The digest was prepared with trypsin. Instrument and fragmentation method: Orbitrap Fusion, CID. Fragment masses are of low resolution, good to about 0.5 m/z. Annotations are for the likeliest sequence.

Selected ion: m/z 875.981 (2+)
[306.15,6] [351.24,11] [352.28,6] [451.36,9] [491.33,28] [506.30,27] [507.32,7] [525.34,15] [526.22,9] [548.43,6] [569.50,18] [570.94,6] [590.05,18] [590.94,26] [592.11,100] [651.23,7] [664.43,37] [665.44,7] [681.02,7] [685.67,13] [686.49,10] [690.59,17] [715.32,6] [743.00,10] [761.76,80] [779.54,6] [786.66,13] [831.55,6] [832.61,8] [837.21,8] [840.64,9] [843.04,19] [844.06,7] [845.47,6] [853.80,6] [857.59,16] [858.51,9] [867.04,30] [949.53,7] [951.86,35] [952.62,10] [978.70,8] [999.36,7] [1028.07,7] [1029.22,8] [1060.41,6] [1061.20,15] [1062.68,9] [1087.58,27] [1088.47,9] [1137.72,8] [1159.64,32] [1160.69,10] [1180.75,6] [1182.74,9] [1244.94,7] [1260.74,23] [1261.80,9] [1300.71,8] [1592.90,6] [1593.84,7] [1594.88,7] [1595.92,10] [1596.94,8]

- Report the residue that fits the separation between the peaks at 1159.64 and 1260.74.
  They sit 101.10 apart, and that matches threonine (T) (residue mass 101.05).

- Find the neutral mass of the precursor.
  1749.947 Da, which is the difference m/z − 1.00728 multiplied by 2.

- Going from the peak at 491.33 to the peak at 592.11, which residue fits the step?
  Between the peaks lies a gap of 100.78, matching threonine (T), for which the residue mass is 101.05.

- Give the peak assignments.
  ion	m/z
y1	451.36
b2	491.33
b3	592.11
y4	664.43
y4 M+1	665.44
y5	779.54
parent-H2O++	867.04
y8	1062.68
b8	1087.58
b8 M+1	1088.47
y9	1159.64
y9 M+1	1160.69
y10	1260.74
y10 M+1	1261.80
b11	1300.71

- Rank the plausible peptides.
  (tmtpro)-ADTPGPEDGGVK(tmtpro)
Estimated confidence: secure